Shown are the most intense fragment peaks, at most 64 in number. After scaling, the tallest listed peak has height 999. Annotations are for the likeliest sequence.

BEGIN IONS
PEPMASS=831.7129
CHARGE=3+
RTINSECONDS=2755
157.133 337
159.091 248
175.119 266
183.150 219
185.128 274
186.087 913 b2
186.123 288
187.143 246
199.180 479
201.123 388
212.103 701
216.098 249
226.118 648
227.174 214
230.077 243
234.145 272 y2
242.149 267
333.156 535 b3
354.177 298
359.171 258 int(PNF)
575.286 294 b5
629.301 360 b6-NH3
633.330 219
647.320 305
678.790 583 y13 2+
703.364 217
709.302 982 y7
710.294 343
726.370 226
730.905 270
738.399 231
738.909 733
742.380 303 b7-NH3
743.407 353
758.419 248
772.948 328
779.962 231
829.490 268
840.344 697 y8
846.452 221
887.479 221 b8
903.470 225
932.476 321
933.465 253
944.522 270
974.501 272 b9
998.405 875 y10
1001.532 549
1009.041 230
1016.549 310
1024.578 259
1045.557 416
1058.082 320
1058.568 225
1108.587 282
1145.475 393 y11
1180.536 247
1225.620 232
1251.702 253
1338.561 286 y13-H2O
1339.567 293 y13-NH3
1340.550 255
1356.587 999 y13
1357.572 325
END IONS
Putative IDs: {"ANFLEALQSYPNFGTMGSTDDSK": 0.99}
Elemental formula: C108H161N27O39S | Error: +0.1 ppm | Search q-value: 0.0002 | Precursor neutral mass: 2492.117 Da

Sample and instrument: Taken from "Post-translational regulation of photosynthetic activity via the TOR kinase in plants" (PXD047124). Taxon: Nicotiana benthamiana. Digestion enzyme: trypsin. Run on Q Exactive, fragmented with HCD.